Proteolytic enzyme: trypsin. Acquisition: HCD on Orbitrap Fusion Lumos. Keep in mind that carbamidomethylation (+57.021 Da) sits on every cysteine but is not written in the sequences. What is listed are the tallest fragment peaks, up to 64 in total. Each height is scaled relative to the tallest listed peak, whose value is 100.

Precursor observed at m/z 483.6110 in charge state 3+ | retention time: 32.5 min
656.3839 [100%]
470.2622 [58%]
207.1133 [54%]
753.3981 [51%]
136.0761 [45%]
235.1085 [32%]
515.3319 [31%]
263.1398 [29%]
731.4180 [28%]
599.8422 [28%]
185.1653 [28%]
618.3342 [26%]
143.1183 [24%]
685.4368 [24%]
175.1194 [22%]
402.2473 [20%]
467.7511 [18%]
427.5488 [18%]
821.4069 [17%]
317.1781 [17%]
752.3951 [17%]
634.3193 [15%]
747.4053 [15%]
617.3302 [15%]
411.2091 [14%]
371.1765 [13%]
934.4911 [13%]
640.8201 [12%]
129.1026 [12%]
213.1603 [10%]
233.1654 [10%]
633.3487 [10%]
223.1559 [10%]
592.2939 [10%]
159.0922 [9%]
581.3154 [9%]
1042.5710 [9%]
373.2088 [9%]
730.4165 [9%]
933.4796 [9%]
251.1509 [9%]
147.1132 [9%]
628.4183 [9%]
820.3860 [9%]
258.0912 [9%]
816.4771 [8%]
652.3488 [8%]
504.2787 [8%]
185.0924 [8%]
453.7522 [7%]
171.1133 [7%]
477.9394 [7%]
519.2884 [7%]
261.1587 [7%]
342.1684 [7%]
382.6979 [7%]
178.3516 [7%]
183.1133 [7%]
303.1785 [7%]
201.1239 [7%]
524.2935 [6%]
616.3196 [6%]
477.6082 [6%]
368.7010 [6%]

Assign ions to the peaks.
175.12  y1
402.25  y3
515.33  y4
628.42  y5
685.44  y6
816.48  y7
1042.57  y9
599.84  y10(2+)
656.38  y11(2+)
251.15  b2
633.35  b5
317.18  b5(2+)
382.70  b6(2+)
821.41  b7
411.21  b7(2+)
934.49  b8
467.75  b8(2+)
524.29  b9(2+)
581.32  b10(2+)
616.32  b5-NH3
223.16  a2
477.61  prec-H2O(3+)
477.94  prec-NH3(3+)

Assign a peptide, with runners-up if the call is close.
HLRPEMGLLNIR (almost certain, 99%)
Probably co-isolated: AYLFPPEK/2 at m/z 482.76, with y1 147.11, b2 235.11, y3 373.21, y4 470.26, y5 617.33, y6 730.42